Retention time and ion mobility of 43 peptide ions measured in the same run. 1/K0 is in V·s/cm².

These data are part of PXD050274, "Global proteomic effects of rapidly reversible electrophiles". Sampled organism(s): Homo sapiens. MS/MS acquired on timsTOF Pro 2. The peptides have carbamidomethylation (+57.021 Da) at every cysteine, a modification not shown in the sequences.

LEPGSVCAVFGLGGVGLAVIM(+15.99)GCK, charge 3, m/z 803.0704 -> 1/K0 1.066, RT 51.0 min
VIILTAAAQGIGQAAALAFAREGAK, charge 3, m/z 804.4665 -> 1/K0 1.074, RT 48.8 min
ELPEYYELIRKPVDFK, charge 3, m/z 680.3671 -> 1/K0 0.898, RT 36.7 min
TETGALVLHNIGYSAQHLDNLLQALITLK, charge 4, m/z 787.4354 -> 1/K0 0.986, RT 56.1 min
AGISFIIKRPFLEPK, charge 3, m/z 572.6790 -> 1/K0 0.846, RT 35.3 min
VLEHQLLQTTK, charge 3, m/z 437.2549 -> 1/K0 0.761, RT 23.3 min
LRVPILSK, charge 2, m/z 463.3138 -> 1/K0 0.788, RT 29.6 min
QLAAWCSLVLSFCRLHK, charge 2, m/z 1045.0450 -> 1/K0 1.244, RT 44.3 min
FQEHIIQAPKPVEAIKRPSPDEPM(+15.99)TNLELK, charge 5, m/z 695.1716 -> 1/K0 0.951, RT 29.3 min
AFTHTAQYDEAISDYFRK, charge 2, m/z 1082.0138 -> 1/K0 1.224, RT 32.5 min
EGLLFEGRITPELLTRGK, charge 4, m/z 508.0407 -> 1/K0 0.794, RT 37.8 min
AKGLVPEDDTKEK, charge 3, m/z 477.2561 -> 1/K0 0.748, RT 16.2 min
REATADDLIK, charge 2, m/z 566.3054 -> 1/K0 0.865, RT 21.1 min
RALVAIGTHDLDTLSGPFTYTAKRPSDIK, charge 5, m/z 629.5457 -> 1/K0 0.895, RT 34.3 min
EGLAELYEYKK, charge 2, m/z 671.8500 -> 1/K0 0.973, RT 29.0 min
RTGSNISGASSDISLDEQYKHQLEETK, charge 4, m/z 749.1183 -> 1/K0 0.976, RT 26.2 min
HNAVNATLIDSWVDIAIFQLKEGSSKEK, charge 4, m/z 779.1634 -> 1/K0 1.009, RT 48.7 min
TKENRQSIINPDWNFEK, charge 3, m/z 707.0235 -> 1/K0 0.876, RT 29.9 min
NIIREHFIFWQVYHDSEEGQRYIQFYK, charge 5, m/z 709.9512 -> 1/K0 0.944, RT 39.7 min
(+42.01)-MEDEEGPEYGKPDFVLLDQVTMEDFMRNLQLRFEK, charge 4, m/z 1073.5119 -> 1/K0 1.159, RT 55.1 min
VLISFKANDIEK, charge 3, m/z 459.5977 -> 1/K0 0.776, RT 30.4 min
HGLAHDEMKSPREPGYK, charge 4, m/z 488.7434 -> 1/K0 0.810, RT 16.4 min
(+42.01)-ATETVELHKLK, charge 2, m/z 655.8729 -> 1/K0 0.962, RT 24.7 min
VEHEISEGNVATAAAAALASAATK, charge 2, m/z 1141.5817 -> 1/K0 1.256, RT 39.5 min
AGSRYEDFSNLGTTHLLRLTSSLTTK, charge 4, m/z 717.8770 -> 1/K0 0.930, RT 37.2 min
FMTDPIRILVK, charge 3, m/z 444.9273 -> 1/K0 0.755, RT 38.2 min
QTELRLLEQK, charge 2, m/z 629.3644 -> 1/K0 0.945, RT 26.7 min
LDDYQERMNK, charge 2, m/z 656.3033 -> 1/K0 0.905, RT 18.1 min
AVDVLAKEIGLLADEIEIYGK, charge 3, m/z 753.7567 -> 1/K0 0.992, RT 55.0 min
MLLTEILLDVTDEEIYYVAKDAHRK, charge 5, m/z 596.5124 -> 1/K0 0.841, RT 54.3 min
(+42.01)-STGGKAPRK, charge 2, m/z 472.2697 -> 1/K0 0.778, RT 10.4 min
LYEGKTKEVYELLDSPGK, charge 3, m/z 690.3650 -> 1/K0 0.956, RT 31.0 min
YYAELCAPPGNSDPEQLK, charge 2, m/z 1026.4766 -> 1/K0 1.131, RT 30.7 min
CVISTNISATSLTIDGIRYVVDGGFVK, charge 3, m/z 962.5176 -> 1/K0 1.158, RT 50.0 min
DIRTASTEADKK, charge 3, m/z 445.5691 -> 1/K0 0.723, RT 13.9 min
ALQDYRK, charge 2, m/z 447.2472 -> 1/K0 0.781, RT 15.2 min
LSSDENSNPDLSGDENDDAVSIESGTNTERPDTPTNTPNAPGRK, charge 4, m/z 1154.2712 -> 1/K0 1.135, RT 26.3 min
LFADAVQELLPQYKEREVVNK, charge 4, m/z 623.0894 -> 1/K0 0.850, RT 38.4 min
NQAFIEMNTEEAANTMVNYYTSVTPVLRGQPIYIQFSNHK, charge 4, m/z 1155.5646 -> 1/K0 1.025, RT 49.1 min
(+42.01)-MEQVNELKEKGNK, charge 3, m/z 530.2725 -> 1/K0 0.775, RT 25.1 min
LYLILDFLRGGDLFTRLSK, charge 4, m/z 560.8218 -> 1/K0 0.825, RT 52.2 min
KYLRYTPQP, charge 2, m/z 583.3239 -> 1/K0 0.895, RT 21.7 min
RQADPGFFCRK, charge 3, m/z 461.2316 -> 1/K0 0.775, RT 20.7 min